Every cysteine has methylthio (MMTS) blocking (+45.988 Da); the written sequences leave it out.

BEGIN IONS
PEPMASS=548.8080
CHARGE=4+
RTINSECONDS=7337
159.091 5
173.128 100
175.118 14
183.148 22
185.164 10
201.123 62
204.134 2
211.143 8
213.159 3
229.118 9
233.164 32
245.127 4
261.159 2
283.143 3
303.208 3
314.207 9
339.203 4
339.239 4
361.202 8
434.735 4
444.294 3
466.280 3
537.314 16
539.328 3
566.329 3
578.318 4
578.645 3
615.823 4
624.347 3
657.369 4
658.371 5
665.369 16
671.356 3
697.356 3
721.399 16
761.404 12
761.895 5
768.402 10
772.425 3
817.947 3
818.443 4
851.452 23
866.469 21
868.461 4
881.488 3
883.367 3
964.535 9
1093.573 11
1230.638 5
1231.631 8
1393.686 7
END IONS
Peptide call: TVLFPIKYHEIWQAYKR (99%)
Modifications: none; Molecular formula: C107H158N26O24; Mass error: +3.9 ppm; Matched intensity: 80%; Bond coverage: 14 of 16; Protein's organism: Saccharomyces cerevisiae; Precursor neutral mass: 2191.203 Da; Order taken from the database: T1-V2, Y15-K16
Explained peaks: {"a2": 173.128, "b2": 201.123, "int LF-CO": 233.164, "y6": 851.452, "int PI-CO": 183.148, "y13++": 866.469, "y4": 537.314, "y5": 665.369, "y1": 175.118, "y11++": 761.404, "y8": 1093.573, "int VL-CO": 185.164, "int PIKYHE": 768.402, "b3": 314.207, "y7": 964.535, "int PI": 211.143, "y10": 1393.686, "y9": 1230.638, "immonium W": 159.091, "y12++ iso1": 818.443, "int PIK": 339.239, "y9++": 615.823, "int FP": 245.127, "y10++": 697.356, "y12++": 817.947, "int VL": 213.159, "y3": 466.280, "int LF": 261.159}

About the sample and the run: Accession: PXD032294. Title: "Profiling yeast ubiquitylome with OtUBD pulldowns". Species: Saccharomyces cerevisiae. The peptides come from proteins digested with trypsin. Note that the instrument was Q Exactive.